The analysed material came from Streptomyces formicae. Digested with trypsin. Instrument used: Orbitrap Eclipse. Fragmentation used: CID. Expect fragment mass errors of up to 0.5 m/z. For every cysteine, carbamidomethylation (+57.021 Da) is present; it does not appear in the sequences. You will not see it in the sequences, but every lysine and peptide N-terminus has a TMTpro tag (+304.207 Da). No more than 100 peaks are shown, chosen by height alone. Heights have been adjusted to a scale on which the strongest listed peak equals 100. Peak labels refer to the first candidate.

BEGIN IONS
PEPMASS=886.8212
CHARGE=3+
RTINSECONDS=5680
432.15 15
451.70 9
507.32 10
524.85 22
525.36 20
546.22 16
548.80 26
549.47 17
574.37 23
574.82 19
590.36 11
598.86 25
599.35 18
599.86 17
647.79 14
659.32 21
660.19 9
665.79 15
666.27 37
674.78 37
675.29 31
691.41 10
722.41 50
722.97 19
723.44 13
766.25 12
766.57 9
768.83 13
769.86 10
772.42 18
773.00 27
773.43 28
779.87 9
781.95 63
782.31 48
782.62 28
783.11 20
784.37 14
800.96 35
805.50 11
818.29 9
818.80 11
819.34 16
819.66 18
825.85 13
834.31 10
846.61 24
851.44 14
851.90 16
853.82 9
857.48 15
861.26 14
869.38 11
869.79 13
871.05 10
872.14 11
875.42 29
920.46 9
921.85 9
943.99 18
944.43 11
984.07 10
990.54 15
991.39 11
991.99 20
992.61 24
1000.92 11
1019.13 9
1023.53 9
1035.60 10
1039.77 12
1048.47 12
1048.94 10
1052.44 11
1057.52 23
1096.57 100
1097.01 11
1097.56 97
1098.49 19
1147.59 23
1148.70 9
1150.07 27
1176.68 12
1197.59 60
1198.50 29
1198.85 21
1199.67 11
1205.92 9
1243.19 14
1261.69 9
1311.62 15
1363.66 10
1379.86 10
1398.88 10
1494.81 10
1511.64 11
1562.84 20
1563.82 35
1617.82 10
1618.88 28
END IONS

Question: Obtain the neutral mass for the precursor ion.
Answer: M = (m/z − 1.00728) × 3 = 2657.442 Da.

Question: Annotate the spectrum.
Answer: 432.15 y4 | 546.22 y5 | 599.35 y11^2 | 659.32 y6 | 660.19 y6 isotope | 674.78 b10^2 | 691.41 b3 | 722.41 b11-H2O^2 | 772.42 y7 | 781.95 b12^2 | 819.34 b4 | 920.46 b5 or y18^2 | 943.99 b15^2 | 1048.47 b7 | 1096.57 y10 | 1147.59 b8 | 1148.70 b8 isotope | 1197.59 y11 | 1198.50 y11 isotope | 1261.69 b9 | 1511.64 y14 | 1562.84 b12

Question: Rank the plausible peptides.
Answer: SWLQTAGVNSLTPQVILNAEGR
Match probability: 0.99
Other contenders: none in contention

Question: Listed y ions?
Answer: y4, y5, y6, y7, y10, y11 and y14.